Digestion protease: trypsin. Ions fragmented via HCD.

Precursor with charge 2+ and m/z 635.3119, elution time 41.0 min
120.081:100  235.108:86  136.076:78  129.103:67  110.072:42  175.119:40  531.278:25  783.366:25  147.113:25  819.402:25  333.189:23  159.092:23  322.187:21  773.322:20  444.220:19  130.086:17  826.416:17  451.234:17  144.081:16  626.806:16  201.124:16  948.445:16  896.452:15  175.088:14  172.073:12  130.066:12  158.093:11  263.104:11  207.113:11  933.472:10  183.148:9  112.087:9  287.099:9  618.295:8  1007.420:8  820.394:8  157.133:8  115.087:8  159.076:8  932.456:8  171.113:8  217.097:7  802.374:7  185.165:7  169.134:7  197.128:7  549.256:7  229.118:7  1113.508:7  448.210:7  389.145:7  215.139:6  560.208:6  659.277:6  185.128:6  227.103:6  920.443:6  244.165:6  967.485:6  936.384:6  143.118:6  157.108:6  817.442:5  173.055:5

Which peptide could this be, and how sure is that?
- RATDLFDEFR: secure, 99%

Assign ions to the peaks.
112.087	imm R-17
120.081	imm F
157.108	y1-18
158.093	y1-17
175.119	y1
322.187	y2
444.220	b4
451.234	y3
626.806	precursor-17^2+
802.374	b7-17
819.402	b7
826.416	y6
920.443	a8
948.445	b8
1113.508	y9